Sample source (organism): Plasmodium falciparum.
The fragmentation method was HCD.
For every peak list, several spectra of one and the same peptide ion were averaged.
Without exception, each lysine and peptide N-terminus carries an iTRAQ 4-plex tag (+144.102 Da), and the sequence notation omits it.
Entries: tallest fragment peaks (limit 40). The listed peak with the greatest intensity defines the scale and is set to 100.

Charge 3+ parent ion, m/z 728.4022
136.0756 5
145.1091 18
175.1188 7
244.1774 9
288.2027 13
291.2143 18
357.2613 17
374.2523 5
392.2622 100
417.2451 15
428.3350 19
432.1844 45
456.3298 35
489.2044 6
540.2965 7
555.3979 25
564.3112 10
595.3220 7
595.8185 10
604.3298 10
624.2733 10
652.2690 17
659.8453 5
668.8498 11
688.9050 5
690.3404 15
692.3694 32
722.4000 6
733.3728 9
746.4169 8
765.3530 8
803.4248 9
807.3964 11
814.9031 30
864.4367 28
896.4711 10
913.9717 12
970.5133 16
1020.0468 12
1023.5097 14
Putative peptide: VLVVYEEQKDGAGDTK (prob. 99%)
Chemical formula: C88[13C]9H159N22[15N]3O31
Bond coverage: 13 of 15
Assigned peaks: 136.0756 imm Y, 145.1091 cleaved tag, 244.1774 b1, 291.2143 y1, 357.2613 b2, 374.2523 y2-H2O, 392.2622 y2, 428.3350 a3, 456.3298 b3, 540.2965 y8(2+), 555.3979 b4, 564.3112 y4, 595.3220 y9-H2O(2+), 595.8185 y9-NH3(2+), 604.3298 y9(2+), 659.8453 y10-H2O(2+), 668.8498 y10(2+), 688.9050 b9(2+), 692.3694 y6, 722.4000 prec-H2O(3+), 733.3728 y11(2+), 746.4169 b10(2+), 807.3964 y7, 814.9031 y12(2+), 864.4367 y13(2+), 896.4711 b14(2+), 913.9717 y14(2+), 970.5133 y15(2+)